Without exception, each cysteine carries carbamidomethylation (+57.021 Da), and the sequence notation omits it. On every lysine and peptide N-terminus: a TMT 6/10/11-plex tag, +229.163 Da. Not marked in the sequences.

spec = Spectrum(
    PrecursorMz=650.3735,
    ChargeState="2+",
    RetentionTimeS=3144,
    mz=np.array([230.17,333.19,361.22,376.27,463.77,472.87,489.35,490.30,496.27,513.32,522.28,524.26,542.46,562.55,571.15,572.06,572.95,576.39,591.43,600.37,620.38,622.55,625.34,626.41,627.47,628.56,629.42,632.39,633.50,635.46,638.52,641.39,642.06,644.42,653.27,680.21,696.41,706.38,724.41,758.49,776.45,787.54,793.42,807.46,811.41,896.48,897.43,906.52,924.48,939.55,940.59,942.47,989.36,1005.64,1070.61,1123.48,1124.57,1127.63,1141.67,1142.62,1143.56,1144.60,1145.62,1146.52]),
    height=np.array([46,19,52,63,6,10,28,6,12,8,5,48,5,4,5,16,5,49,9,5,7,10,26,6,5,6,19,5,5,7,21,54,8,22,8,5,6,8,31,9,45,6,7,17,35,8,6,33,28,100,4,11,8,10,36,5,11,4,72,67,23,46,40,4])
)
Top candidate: MYEASIK
Confidence in the match: 0.99
Modified residues: only the fixed ones | Formula: C53[13C]8H100N10[15N]2O16S | Share of listed intensity explained: 51% | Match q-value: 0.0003 | Organism: Homo sapiens | Measured neutral mass: 1298.732 Da | Order not shown by the fragments: none
Explained peaks: y1+ = 376.27, y2+ = 489.35, y3+ = 576.39, y5+ = 776.45, y6+ = 939.55, b1+ = 361.22, b2+ = 524.26, b3+ = 653.27, b4+ = 724.41, b5+ = 811.41, b6+ = 924.48, y4-H2O+ = 629.42, y5-H2O+ = 758.49, b4-H2O+ = 706.38, b5-H2O+ = 793.42, a1+ = 333.19, a2+ = 496.27, a3+ = 625.34, a4+ = 696.41, a6+ = 896.48, parent-H2O++ = 641.39, y2+ isotope = 490.30, y6+ isotope = 940.59

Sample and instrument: Organism: Homo sapiens. Conditions of this sample: run type: fraction series; strain: Jurkat; material: cells; health: T-cell acute lymphoblastic leukemia cell line; time: 4 hours; tmt channels: vehicle (DMSO) x3, ALV1 1 µM, ALV2 1 µM; fraction: 3. Digested with trypsin. Data were collected with CID fragmentation on Orbitrap Fusion Lumos. MS2 resolution: low (0.5 m/z tolerance).